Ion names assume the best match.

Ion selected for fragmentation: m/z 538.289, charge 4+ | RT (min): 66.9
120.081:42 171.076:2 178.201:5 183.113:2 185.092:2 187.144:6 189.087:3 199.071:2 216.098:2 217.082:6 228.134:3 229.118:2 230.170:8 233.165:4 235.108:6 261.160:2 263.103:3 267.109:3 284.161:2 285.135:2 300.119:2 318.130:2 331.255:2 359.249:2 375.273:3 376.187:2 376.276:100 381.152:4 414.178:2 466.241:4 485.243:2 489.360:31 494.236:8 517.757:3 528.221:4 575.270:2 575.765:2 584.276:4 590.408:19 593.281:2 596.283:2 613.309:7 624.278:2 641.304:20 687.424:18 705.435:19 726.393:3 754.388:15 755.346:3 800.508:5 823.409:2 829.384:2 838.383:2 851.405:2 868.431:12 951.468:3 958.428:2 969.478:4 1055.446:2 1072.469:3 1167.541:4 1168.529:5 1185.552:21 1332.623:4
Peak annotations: 376.28 (y1); 489.36 (y2); 590.41 (y3); 705.44 (y4); 228.13 (b2); 494.24 (b4); 641.30 (b5); 754.39 (b6); 868.43 (b7); 969.48 (b8); 485.24 (b8²⁺); 1185.55 (b10); 593.28 (b10²⁺); 1332.62 (b11); 359.25 (y1-NH3); 687.42 (y4-H2O); 800.51 (y5-H2O); 624.28 (b5-NH3); 851.41 (b7-NH3); 951.47 (b8-H2O); 1167.54 (b10-H2O); 1168.53 (b10-NH3); 584.28 (b10-H2O²⁺); 466.24 (a4); 613.31 (a5); 726.39 (a6); 189.09 (int TD-CO); 199.07 (int TD-H2O); 216.10 (int NT); 217.08 (int TD); 229.12 (int LD); 233.17 (int FL-CO); 235.11 (int DF-CO); 261.16 (int FL); 263.10 (int DF); 267.11 (int EH); 285.14 (int HF); 300.12 (int TTD-H2O); 318.13 (int TTD); 376.19 (int DFL); 381.15 (int NEH); 414.18 (int EHF); 528.22 (int NEHF); 120.08 (Imm-F); 230.17 (intact tag)
Assignment: LNEHFLNTTDFLDTIK(tmt)
How sure: almost certain, 99%
Theoretical neutral mass: 2149.1258 Da
Bond coverage: 12 of 15
From protein: Isocitrate dehydrogenase [NADP], mitochondrial (Idh2, P54071)
Protein positions: 427-442
Species: Mus musculus
Precursor neutral mass: 2149.127 Da
Order not shown by the fragments: L1-N2, E3-H4, T9-D10

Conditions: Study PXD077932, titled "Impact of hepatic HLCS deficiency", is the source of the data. Species: Mus musculus. Sample conditions: run type: fraction series; material: liver; genotype: Hlcs floxed; time: 24 h fasted; tmt mix: eGFP-injected control and iCre-injected Hlcs liver knockout; fraction: 3. The sample was digested using trypsin. Acquisition details: instrument Orbitrap Fusion Lumos, fragmentation HCD.